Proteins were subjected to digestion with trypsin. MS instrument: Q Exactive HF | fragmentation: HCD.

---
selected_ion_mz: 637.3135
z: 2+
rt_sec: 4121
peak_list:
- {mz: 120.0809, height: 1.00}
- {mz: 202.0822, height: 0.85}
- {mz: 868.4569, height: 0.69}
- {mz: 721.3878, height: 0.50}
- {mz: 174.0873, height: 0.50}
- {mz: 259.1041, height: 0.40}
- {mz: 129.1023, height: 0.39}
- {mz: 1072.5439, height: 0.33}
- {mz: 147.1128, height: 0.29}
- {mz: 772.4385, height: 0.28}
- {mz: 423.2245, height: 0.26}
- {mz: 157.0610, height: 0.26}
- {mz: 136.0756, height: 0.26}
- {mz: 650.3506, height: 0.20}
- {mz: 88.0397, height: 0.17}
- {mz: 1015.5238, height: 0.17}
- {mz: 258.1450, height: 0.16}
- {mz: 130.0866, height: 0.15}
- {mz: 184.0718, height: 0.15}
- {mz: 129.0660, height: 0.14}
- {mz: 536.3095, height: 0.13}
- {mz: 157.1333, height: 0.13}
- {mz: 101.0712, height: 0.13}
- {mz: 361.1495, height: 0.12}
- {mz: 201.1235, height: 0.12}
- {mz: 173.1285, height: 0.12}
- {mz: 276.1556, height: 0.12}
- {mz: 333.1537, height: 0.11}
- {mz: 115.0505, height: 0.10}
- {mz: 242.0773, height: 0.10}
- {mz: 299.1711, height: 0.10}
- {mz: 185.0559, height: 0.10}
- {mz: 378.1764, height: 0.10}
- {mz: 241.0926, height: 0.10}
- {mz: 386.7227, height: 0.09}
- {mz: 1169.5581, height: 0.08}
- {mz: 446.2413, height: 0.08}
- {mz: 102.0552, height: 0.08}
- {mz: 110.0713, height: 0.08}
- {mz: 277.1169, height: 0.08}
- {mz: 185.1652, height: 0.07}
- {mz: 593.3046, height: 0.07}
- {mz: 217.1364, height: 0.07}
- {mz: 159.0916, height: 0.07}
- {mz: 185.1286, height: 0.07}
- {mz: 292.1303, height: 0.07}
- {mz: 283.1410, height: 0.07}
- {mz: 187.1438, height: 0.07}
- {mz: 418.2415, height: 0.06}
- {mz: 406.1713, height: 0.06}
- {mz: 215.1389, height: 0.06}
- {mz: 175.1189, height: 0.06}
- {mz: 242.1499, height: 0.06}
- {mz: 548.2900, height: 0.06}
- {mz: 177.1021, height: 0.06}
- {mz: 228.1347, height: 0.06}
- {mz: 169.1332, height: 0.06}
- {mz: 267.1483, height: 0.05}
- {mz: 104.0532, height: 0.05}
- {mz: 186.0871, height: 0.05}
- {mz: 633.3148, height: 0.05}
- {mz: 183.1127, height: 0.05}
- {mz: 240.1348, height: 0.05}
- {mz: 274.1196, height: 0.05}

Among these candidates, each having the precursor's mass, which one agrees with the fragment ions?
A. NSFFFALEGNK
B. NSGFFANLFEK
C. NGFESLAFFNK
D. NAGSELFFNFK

Choice B, NSGFFANLFEK. For the b and y ions, the match counts are 3 for A, 12 for B, 1 for C and 2 for D.

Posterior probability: 0.99
Interpreted peaks: 102.0552 = immonium E, 120.0809 = immonium F, 129.1023 = y1-H2O, 130.0866 = y1-NH3, 147.1128 = y1, 174.0873 = a2, 184.0718 = b2-H2O, 185.0559 = b2-NH3, 186.0871 = internal AN, 202.0822 = b2, 228.1347 = internal NL, 241.0926 = b3-H2O, 242.0773 = b3-NH3, 258.1450 = y2-H2O, 259.1041 = b3, 274.1196 = internal SGF-H2O, 276.1556 = y2, 277.1169 = internal FE, 292.1303 = internal SGF, 299.1711 = internal ANL, 333.1537 = internal FAN, 378.1764 = a4, 406.1713 = b4, 423.2245 = y3, 446.2413 = internal FANL, 536.3095 = y4, 650.3506 = y5, 721.3878 = y6, 868.4569 = y7, 1015.5238 = y8, 1072.5439 = y9